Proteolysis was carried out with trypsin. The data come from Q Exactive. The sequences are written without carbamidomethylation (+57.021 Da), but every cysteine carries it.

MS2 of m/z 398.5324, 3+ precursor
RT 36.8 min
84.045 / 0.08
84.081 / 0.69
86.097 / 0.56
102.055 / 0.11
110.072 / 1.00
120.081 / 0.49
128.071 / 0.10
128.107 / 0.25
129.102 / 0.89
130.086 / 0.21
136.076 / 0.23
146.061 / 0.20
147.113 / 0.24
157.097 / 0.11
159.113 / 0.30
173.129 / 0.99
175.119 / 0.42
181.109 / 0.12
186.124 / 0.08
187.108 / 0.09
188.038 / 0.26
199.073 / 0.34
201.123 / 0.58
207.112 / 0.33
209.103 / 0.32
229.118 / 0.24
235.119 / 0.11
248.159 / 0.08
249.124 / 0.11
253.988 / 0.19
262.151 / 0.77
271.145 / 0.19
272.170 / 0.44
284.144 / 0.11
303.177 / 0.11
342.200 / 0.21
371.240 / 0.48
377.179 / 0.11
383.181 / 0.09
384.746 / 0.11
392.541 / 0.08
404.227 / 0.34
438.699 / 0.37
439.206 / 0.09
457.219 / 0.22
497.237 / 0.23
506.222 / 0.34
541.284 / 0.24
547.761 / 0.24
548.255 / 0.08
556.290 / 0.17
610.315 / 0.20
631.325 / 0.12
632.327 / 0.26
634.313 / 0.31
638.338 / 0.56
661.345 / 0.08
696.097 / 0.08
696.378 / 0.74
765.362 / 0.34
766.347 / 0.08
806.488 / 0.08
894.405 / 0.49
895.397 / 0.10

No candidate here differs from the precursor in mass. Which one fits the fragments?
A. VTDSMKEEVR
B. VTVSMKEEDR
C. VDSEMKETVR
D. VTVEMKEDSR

The peptide is VTVEMKEDSR (D). Matched b and y fragment ions: 4 for A, 5 for B, 2 for C and 11 for D.

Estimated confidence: 0.99
Peak annotations: {"E-H2O immonium": 84.05, "K-NH3 immonium": 84.08, "E immonium": 102.06, "a2": 173.13, "y1": 175.12, "b2": 201.12, "y2": 262.15, "y3": 377.18, "y6++": 383.18, "y7-H2O++": 438.70, "y8++": 497.24, "y4": 506.22, "y9++": 547.76, "y5": 634.31, "y6": 765.36, "y7": 894.41}
Likely also present: HATFVPHTAGR [z=3] - b2 209.10, y3 303.18, y4 404.23, b4 457.22, y5 541.28, b5 556.29, y6 638.34